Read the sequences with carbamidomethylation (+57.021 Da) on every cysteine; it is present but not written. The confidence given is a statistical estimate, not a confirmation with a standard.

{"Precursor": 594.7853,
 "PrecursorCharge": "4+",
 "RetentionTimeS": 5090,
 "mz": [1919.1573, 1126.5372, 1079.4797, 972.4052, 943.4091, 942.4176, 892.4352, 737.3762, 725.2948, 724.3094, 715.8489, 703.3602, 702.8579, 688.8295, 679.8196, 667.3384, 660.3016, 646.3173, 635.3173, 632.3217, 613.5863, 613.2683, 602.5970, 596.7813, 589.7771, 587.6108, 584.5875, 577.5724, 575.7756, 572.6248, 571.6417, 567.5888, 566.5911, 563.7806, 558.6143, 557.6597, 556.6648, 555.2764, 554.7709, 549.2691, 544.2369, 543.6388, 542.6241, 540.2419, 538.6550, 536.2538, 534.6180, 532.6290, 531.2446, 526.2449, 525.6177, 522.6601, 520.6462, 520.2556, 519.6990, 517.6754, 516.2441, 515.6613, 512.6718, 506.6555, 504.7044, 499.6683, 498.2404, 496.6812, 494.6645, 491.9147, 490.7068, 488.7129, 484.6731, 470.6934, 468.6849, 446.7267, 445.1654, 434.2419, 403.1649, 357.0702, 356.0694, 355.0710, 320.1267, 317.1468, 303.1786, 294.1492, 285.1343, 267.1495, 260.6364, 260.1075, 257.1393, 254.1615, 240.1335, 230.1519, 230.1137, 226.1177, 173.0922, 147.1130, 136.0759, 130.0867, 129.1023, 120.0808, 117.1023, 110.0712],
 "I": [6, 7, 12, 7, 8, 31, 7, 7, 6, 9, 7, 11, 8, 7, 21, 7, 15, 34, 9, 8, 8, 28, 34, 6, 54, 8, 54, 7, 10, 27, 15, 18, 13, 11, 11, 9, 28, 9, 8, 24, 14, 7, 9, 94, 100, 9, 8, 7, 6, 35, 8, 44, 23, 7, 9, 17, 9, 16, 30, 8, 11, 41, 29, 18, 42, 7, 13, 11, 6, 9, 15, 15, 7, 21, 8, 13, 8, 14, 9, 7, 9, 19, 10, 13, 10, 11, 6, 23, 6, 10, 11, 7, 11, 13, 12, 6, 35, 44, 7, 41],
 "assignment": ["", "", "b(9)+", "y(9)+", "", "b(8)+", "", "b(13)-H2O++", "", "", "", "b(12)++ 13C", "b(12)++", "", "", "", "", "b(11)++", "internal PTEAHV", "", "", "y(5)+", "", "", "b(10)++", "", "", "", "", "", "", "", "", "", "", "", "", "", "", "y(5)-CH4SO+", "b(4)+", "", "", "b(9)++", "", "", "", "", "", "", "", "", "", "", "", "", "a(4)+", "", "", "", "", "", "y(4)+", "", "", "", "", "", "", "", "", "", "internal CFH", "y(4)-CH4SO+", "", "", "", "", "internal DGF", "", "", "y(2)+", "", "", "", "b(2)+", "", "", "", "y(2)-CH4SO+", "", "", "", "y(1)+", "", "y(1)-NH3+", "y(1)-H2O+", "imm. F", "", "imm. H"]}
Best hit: VCFHPTEAHVLLSGSQDGFM(ox)K - almost certain, 99%
Formula: C104H158N28O32S2 | Theoretical neutral mass: 2375.1038 Da | Mass error: +3.5 ppm | Organism: Homo sapiens | Measured neutral mass: 2375.112 Da

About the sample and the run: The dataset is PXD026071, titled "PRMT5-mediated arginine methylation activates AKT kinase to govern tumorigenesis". organism=Homo sapiens. Conditions of this sample: strain: HEK293T; material: cells; genotype: HA-AKT1 overexpression; time: 48 h post transfection; extract: HA immunoprecipitation, AKT1 gel band. Cleaved with trypsin. Instrument and fragmentation method: Orbitrap Fusion Lumos, HCD.